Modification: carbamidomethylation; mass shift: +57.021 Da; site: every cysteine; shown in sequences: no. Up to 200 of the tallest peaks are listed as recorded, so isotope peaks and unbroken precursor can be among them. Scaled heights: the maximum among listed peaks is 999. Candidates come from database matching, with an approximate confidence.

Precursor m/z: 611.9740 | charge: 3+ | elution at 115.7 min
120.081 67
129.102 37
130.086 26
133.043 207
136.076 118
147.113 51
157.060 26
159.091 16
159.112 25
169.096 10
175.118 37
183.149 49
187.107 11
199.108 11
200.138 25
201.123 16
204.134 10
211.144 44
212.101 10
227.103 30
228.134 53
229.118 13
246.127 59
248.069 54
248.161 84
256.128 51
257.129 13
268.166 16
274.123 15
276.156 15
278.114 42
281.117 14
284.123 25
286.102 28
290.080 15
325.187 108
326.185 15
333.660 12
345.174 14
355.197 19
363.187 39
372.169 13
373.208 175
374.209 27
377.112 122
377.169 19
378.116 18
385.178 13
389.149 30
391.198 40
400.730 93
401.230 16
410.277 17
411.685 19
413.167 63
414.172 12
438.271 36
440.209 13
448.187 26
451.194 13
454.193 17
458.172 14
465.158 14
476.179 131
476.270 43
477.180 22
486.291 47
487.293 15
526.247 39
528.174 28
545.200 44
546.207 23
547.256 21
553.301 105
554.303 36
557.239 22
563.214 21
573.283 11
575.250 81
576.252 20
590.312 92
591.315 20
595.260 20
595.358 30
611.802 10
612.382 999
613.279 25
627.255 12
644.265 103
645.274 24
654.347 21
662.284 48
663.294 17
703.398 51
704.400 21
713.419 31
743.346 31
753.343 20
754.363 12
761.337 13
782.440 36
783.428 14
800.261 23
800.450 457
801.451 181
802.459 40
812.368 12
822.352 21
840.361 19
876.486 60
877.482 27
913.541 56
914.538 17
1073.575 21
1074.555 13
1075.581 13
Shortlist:
- SCEVVSVCLPLNLDTK (99%)
Formula: C77H132N20O27S2
Matched intensity: 54%
Source protein: Vitamin K-dependent protein S (PROS1, P07225)
Organism: Homo sapiens
Stretches of unproven order: S1-C2
Fragment annotation:
m/z 147.113: y1
m/z 248.161: y2
m/z 363.187: y3
m/z 476.270: y4
m/z 590.312: y5
m/z 703.398: y6
m/z 800.450: y7
m/z 400.730: y7 2+
m/z 913.541: y8
m/z 1073.575: y9
m/z 248.069: b2
m/z 377.112: b3
m/z 476.179: b4
m/z 575.250: b5
m/z 662.284: b6
m/z 761.337: b7
m/z 129.102: y1-H2O
m/z 130.086: y1-NH3
m/z 345.174: y3-H2O
m/z 573.283: y5-NH3
m/z 782.440: y7-H2O
m/z 783.428: y7-NH3
m/z 458.172: b4-H2O
m/z 557.239: b5-H2O
m/z 644.265: b6-H2O
m/z 743.346: b7-H2O
m/z 448.187: a4
m/z 547.256: a5
m/z 159.112: internal-VS-CO
m/z 169.096: internal-VS-H2O
m/z 183.149: internal-LP-CO
m/z 187.107: internal-VS
m/z 200.138: internal-LN-CO
m/z 201.123: internal-EV-CO
m/z 211.144: internal-LP
m/z 228.134: internal-LN
m/z 229.118: internal-EV
m/z 246.127: internal-CL-CO
m/z 274.123: internal-CL
m/z 290.080: internal-CE
m/z 325.187: internal-PLN
m/z 389.149: internal-CEV
m/z 438.271: internal-LPLN
m/z 553.301: internal-PLNLD
m/z 654.347: internal-PLNLDT
m/z 133.043: Imm-C(cam)
m/z 378.116: b3 isotope
m/z 401.230: y7 2+ isotope
m/z 477.180: b4 isotope
m/z 554.303: internal-PLNLD isotope
m/z 576.252: b5 isotope
m/z 591.315: y5 isotope
m/z 645.274: b6-H2O isotope
m/z 663.294: b6 isotope
m/z 704.400: y6 isotope
m/z 801.451: y7 isotope
m/z 802.459: y7 2nd isotope
m/z 914.538: y8 isotope

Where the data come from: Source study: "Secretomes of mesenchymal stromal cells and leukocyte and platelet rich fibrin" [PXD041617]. Organism: Homo sapiens. Sample conditions: material: L-PRF conditioned medium; extract: conditioned medium, 3 kDa ultrafiltration. Proteolytic enzyme: trypsin. Instrument and fragmentation method: LTQ Orbitrap Elite, HCD.